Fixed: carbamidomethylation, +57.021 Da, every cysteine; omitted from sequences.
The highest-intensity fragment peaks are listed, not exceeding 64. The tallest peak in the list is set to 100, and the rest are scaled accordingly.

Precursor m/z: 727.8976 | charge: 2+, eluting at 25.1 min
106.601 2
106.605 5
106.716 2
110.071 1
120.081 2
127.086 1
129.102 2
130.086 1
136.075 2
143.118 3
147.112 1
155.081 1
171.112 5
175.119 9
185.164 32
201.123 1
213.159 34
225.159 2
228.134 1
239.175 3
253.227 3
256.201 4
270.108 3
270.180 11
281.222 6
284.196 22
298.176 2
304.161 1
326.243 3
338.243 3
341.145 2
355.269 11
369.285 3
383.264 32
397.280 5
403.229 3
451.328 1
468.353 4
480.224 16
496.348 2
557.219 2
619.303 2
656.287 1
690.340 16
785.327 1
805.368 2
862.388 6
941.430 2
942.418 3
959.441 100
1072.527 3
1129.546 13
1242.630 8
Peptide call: IVIGIPGDASEVER
Confidence in the match: 99%
Calculated mass: 1453.7777 Da
Mass error: +2.1 ppm
Matched intensity: 87%
Source protein: Cell shape-determining protein MreB (mreB, A0A842YPQ8)
Species: Methanothermobacter thermautotrophicus
Precursor neutral mass: 1453.781 Da
Assigned peaks:
- 127.086: internal-PG-CO
- 143.118: internal-IG-CO
- 155.081: internal-PG
- 171.112: internal-IG
- 175.119: y1
- 185.164: a2
- 213.159: b2
- 270.108: internal-PGD
- 270.180: internal-VIG
- 284.196: internal-IGI
- 304.161: y2
- 326.243: b3
- 341.145: internal-PGDA
- 355.269: a4
- 383.264: b4
- 403.229: y3
- 468.353: a5
- 480.224: y9 2+
- 496.348: b5
- 557.219: internal-PGDASE
- 619.303: y5
- 690.340: y6
- 805.368: y7
- 862.388: y8
- 941.430: y9-H2O
- 942.418: y9-NH3
- 959.441: y9
- 1072.527: y10
- 1129.546: y11
- 1242.630: y12

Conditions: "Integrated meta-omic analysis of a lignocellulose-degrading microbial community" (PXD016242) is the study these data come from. The sample: organism: SEM1b microbial consortium (Ruminiclostridium thermocellum, Coprothermobacter proteolyticus, Methanothermobacter thermautotrophicus and others); material: cells from culture; medium: spruce cellulose medium; time: 18 h. Digestion was done with trypsin. The instrument in this experiment was Q Exactive; ions were fragmented by HCD.